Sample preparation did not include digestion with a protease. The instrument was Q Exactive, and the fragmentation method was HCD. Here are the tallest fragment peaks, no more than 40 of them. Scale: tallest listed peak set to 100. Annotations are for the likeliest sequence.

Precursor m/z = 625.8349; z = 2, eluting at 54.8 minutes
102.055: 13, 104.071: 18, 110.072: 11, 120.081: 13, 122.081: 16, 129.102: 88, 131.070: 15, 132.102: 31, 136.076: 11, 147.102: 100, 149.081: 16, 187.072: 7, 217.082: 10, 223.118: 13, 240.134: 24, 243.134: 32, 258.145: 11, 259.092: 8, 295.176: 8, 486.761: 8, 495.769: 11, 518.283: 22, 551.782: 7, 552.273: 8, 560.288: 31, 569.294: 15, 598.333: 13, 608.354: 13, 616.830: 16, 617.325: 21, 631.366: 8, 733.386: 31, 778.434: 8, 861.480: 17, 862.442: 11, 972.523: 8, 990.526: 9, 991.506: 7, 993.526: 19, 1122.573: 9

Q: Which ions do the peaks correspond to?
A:
132.102: y1
518.283: y4
631.366: y5
778.434: y6
993.526: y8
1122.573: y9
258.145: b2
733.386: b6
861.480: b7
990.526: b8
495.769: b8²⁺
560.288: b9²⁺
243.134: y2-H2O
240.134: b2-H2O
972.523: b8-H2O
486.761: b8-H2O²⁺
616.830: parent-H2O²⁺
617.325: parent-NH3²⁺
217.082: int. ES
259.092: int. EE
102.055: E immonium
120.081: F immonium

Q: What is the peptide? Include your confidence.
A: KESQFLKEEL [99%]